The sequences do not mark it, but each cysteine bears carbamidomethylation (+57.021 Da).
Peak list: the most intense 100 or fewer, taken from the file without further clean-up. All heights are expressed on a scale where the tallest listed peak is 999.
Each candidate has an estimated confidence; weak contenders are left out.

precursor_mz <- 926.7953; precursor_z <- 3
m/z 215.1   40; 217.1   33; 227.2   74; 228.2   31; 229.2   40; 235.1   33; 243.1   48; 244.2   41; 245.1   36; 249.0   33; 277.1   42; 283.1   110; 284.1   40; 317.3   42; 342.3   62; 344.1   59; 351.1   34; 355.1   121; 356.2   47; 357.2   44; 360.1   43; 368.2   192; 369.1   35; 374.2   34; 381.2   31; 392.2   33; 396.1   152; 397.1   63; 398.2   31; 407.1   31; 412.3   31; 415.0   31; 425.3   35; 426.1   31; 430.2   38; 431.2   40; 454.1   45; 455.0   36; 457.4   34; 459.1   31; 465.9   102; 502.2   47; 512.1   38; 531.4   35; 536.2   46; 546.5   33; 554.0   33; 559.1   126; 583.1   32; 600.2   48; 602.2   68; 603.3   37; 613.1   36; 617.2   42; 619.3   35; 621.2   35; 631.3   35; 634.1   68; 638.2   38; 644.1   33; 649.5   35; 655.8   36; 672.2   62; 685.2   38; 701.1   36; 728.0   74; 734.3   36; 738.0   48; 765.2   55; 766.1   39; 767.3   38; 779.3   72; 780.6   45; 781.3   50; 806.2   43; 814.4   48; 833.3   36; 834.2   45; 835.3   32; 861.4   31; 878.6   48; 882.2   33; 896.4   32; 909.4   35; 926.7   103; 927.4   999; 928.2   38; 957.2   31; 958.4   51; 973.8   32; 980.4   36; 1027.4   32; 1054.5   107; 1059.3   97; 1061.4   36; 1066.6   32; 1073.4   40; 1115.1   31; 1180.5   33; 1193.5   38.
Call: (-17.03)-QGNIYIYPEQVYFNSTLYGDLGLK
Confidence in the match: almost certain, 99%
Could also be: none close
Chemical formula: C131H188N28O39
Precursor mass error: +1.9 ppm
Cleavages seen: 11 of 23
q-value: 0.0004
Organism: Bacillus subtilis
Measured neutral mass: 2777.364 Da
What each peak is:
y4: 430.2
y6 +GD: 602.2
y7 +Y: 765.2
y8 +L: 878.6
y10 +ST: 1066.6
y11 +N: 1180.5
y18++: 1054.5
b3 +(-17.03)-QGN: 283.1
b4 +I: 396.1
b5 +Y: 559.1
b6 +I: 672.2
b9 +YPE: 1061.4

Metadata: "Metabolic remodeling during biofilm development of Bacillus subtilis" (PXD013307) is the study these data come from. The sample material stems from Bacillus subtilis subsp. subtilis NCIB 3610 = ATCC 6051 = DSM 10. Recorded for this sample: strain: NCIB 3610; material: pellicle biofilm cells; time: 32 h. For digestion, trypsin was used. Fragmentation used: HCD. Fragment m/z values are accurate only to about 0.5.